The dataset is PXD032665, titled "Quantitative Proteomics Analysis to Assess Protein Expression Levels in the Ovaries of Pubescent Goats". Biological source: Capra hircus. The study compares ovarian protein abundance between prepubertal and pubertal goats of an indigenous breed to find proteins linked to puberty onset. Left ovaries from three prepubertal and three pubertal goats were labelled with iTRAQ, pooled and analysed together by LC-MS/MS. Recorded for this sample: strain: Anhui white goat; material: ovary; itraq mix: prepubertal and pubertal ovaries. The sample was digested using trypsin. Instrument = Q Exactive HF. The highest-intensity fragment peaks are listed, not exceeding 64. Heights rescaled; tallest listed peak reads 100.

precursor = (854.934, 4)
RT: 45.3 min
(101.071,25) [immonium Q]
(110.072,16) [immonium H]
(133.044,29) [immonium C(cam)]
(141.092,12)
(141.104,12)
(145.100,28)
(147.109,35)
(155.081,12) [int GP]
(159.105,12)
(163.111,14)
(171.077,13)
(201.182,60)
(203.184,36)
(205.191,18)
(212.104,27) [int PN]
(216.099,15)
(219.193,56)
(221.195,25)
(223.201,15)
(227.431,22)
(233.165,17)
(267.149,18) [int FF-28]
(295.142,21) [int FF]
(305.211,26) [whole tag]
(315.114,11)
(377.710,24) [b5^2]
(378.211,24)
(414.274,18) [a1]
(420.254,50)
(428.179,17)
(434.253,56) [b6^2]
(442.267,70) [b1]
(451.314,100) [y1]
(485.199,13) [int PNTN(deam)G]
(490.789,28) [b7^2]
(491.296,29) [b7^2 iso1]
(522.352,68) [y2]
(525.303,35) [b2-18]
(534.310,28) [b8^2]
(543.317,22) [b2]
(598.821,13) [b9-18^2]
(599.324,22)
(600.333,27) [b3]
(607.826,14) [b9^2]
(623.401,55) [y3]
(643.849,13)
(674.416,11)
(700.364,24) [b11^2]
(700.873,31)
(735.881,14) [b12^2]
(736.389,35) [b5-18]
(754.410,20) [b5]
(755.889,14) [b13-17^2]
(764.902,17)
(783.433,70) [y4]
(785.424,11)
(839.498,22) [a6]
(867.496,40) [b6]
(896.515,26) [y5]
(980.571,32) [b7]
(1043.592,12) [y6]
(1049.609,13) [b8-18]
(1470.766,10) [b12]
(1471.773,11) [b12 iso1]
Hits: {"(itraq8)-HTGPGILSM(ox)ANAGPNTN(deam)GSQFFIC(cam)TAK(itraq8)": 0.70, "(itraq8)-HTGPGILSM(ox)ANAGPN(deam)TNGSQFFIC(cam)TAK(itraq8)": 0.15, "(itraq8)-HTGPGILSM(ox)ANAGPNTNGSQFFIC(cam)TAK(itraq8) via the M+1 peak": 0.10}
Observed mass: 3415.707 Da